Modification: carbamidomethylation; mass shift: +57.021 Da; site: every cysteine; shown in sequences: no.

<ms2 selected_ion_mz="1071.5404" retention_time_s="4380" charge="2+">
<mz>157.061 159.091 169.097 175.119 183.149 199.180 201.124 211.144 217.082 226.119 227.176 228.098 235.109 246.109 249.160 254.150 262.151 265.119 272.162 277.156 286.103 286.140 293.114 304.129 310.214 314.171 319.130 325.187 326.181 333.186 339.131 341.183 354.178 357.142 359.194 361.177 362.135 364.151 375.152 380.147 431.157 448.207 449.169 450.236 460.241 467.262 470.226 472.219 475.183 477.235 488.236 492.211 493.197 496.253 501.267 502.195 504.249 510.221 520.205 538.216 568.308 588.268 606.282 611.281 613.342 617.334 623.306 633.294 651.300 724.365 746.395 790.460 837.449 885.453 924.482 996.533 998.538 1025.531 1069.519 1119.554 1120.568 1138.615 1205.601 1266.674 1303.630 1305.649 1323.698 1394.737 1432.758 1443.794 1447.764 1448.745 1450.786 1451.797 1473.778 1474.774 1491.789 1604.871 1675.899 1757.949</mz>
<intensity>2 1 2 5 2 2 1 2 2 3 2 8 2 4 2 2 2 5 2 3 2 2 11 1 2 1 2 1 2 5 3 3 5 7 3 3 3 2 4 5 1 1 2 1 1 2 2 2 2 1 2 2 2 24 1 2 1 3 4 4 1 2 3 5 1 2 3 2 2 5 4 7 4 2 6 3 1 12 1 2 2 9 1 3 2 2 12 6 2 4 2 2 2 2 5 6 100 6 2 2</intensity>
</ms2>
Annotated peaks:
- y1 +R, 175.119
- y2 +S, 262.151
- y3 +A, 333.186
- y4 +Y, 496.253
- y5 +D, 611.281
- y6 +L, 724.365
- y7 +L, 837.449
- y8 +S, 924.482
- y9 +T, 1025.531
- y10 +L, 1138.615
- y11 +Q, 1266.674
- y12 +G, 1323.698
- y13 +A, 1394.737
- y14 +P, 1491.789
- y14²⁺, 746.395
- y15 +L, 1604.871
- y16 +A, 1675.899
- b2 +YE, 293.114
- b3 +S, 380.147
- b5 +SA, 538.216
- b6 +L, 651.300
- y14-H2O, 1473.778
- b3-H2O, 362.135
- b4-H2O, 449.169
- b5-H2O, 520.205
- b6-H2O, 633.294
- a2, 265.119
- a5, 510.221
- a6, 623.306
- PA internal, 169.097
- LP-CO internal, 183.149
- LL-CO internal, 199.180
- SL internal, 201.124
- LP internal, 211.144
- ES internal, 217.082
- PAG internal, 226.119
- LL internal, 227.176
- SSA-H2O internal, 228.098
- YA internal, 235.109
- SSA internal, 246.109
- SAL-H2O internal, 254.150
- SAL internal, 272.162
- PAGQ internal, 354.178
- SSAL internal, 359.194
- ESSA internal, 375.152
- PAGQL internal, 467.262
- PAGQLT internal, 568.308
- y14-H2O+i, 1474.774
Putative peptide: YESSALPAGQLTSLLDYASR
Conf.: 0.99
PTMs: none | Calculated monoisotopic mass: 2141.0641 Da | Precursor error: +1.0 ppm | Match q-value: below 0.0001 | Protein match: Heat shock protein 75 kDa, mitochondrial (TRAP1, A0A6J2EWI1) | Position in protein: 468-487 | Precursor neutral mass: 2141.066 Da | Order not fixed by the main ion series: Y1-E2

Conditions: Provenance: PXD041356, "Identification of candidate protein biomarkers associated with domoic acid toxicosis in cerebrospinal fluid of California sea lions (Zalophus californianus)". The analysed material came from Zalophus californianus. Proteomics of cerebrospinal fluid from stranded California sea lions to find candidate biomarkers of domoic acid toxicosis. Animals were grouped as acute toxicosis (n=8), chronic toxicosis (n=19) or no toxicosis (n=13), with 40 post-mortem CSF samples analysed label-free. Experimental condition: material: cerebrospinal fluid; setting: stranded animals in rehabilitation, collected post-mortem. Digested with trypsin. MS used: Orbitrap Fusion Lumos.